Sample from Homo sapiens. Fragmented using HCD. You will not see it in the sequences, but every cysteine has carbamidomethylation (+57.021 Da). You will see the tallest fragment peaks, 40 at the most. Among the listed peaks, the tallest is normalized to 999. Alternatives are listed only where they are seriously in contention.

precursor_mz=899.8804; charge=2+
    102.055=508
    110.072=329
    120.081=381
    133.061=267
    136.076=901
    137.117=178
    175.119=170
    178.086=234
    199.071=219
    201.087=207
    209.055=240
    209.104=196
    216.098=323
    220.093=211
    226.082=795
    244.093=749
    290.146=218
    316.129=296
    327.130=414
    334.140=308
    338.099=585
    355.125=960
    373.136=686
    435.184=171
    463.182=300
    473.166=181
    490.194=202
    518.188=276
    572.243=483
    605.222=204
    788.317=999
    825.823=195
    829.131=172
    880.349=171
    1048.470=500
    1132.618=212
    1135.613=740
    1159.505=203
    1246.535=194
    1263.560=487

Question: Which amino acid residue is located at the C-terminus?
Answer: N, that is, asparagine.

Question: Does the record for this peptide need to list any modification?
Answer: No modification to report.

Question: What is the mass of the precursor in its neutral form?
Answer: 1797.746 Da [(m/z − 1.00728) × 2].

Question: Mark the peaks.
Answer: 133.061 y1, 220.093 y2, 435.184 y5, 572.243 y6, 788.317 y8, 1048.470 y10, 1263.560 y12, 244.093 b2, 373.136 b3, 1159.505 y11-NH3, 1246.535 y12-NH3, 226.082 b2-H2O, 355.125 b3-H2O, 518.188 b4-H2O, 605.222 b5-H2O, 880.349 b7-H2O, 102.055 a1, 216.098 a2, 209.104 internal-HA, 110.072 imm. H, 120.081 imm. F, 136.076 imm. Y

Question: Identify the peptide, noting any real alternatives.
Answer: {"ENEYSQFLSEHAGSSN": 0.99}

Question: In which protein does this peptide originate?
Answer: Insulin-degrading enzyme (IDE, P14735), residues 124 to 139.